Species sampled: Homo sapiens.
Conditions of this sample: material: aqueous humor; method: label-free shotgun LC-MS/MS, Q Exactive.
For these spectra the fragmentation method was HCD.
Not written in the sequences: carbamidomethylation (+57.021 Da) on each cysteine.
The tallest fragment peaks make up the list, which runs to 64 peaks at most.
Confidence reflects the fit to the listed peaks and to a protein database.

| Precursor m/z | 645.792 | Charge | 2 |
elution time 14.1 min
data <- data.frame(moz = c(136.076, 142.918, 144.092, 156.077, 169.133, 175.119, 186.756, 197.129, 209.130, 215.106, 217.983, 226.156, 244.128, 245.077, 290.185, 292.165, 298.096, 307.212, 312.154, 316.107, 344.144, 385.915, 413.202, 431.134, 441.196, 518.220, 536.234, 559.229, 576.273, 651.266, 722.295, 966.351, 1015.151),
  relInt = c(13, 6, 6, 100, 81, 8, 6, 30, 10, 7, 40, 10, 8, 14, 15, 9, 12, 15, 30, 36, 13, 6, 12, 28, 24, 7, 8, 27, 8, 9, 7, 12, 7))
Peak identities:
- y1, 156.077
- y2, 316.107
- y3, 431.134
- y4, 559.229
- y5, 722.295
- b2, 226.156
- y2-18, 298.096
- b2-17, 209.130
- b3-18, 307.212
- internal PV-28, 169.133
- internal PV, 197.129
- internal KD, 244.128
- internal DE, 245.077
- internal YK, 292.165
- internal PVD, 312.154
- internal VDE, 344.144
- internal PVDE, 441.196
- internal DEYK, 536.234
- imm Y, 136.076
Best candidate: KPVDEYKDCH
Confidence: 98%
Alternatives: -
Cleavages seen: 6 of 9
Protein's organism: Homo sapiens